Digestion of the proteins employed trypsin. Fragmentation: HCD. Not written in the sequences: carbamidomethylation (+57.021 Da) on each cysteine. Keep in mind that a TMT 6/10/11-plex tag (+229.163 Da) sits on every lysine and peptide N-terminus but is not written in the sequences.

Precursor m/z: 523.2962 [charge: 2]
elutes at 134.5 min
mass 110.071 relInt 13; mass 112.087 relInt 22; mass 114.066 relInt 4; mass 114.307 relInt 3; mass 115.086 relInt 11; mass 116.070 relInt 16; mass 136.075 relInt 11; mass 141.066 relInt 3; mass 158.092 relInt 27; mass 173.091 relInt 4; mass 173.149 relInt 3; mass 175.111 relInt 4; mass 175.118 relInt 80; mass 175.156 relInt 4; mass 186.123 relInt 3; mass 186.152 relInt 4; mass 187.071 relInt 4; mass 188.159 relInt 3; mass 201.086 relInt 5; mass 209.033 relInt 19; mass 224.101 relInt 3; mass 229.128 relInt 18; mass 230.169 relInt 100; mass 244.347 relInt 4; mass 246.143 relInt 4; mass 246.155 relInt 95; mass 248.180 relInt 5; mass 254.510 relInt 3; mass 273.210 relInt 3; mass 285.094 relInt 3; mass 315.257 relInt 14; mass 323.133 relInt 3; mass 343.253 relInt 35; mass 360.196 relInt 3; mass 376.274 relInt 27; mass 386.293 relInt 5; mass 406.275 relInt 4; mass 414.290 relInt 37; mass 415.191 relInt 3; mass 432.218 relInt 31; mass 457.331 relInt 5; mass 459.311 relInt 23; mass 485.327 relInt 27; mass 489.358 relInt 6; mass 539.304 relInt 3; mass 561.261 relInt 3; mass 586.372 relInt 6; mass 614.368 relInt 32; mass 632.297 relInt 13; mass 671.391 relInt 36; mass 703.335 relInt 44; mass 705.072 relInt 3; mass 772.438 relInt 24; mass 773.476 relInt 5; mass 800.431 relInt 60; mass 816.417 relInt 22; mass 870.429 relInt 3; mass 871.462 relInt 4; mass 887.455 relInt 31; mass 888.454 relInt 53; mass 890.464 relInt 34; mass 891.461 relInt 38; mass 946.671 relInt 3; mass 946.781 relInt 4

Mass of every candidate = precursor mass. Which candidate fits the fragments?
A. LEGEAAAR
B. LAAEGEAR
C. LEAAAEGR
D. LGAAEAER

B - LAAEGEAR.

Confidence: 0.99
Identified fragments: 112.087: imm. R-NH3 | 158.092: y1-NH3+ | 173.091: AE-CO internal | 175.118: y1+ | 187.071: EG internal | 201.086: AE internal | 229.128: y2-NH3+ | 230.169: intact tag | 246.155: y2+ | 315.257: a1+ | 343.253: b1+ | 386.293: a2+ | 414.290: b2+ | 415.191: y4-NH3+ | 432.218: y4+ | 457.331: a3+ | 485.327: b3+ | 561.261: y5+ | 586.372: a4+ | 614.368: b4+ | 632.297: y6+ | 671.391: b5+ | 703.335: y7+ | 772.438: a6+ | 800.431: b6+ | 871.462: b7+